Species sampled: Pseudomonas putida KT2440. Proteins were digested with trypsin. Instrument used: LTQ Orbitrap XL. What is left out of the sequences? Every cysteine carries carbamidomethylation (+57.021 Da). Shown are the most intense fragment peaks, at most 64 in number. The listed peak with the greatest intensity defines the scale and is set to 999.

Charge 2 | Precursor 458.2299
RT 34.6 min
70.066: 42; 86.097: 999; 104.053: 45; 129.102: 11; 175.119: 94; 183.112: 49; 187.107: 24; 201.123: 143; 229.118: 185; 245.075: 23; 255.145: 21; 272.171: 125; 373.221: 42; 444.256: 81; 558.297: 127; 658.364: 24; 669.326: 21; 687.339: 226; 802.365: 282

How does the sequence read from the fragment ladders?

Precursor (2+) at m/z 458.2299: neutral mass 914.445 Da.

The y series is read from the C-terminus and starts from water plus a proton (19.018):
y1 175.119: +156.101 = R
y2 272.171: +97.052 = P
y3 373.221: +101.050 = T
y4 444.256: +71.035 = A
y5 558.297: +114.041 = N
y6 687.339: +129.042 = E
y7 802.365: +115.026 = D
Last y ion to whole peptide (MH+): 113.09 = L/I

The sequence assigned to this spectrum is IDENATPR, and its computed mass is 914.446 Da. Caveat: nothing in these steps tells L from I.

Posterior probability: 99%
Peaks accounted for: immonium P at 70.066 | immonium L/I at 86.097 | y1 at 175.119 | a2 at 201.123 | b2 at 229.118 | internal-DE at 245.075 | y2-17 at 255.145 | y2 at 272.171 | y3 at 373.221 | y4 at 444.256 | y5 at 558.297 | y6-18 at 669.326 | y6 at 687.339 | y7 at 802.365